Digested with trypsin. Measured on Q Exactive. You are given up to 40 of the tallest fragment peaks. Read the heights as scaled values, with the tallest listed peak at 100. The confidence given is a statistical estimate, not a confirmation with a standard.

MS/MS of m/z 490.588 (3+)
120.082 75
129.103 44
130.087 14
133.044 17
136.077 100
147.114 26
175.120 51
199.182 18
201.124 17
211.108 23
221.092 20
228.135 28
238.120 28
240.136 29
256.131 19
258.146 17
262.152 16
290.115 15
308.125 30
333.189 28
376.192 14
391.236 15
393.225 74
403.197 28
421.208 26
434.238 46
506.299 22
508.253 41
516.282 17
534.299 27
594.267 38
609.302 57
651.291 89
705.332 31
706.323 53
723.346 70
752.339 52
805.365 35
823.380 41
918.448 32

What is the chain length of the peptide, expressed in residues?
Residues: 14.

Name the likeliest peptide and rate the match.
YGSLIIATGC[+57.0215]TASR (prob. 0.99)

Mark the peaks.
133.044: imm C(cam), 136.077: imm Y, 175.120: y1, 201.124: SL internal, 221.092: b2, 240.136: GSL-H2O internal, 258.146: GSL internal, 262.152: y2, 290.115: b3-H2O, 308.125: b3, 333.189: y3, 403.197: b4-H2O, 421.208: b4, 434.238: y4, 506.299: a5, 516.282: b5-H2O, 534.299: b5, 594.267: y5, 651.291: y6, 752.339: y7, 805.365: y8-H2O, 823.380: y8, 918.448: y9-H2O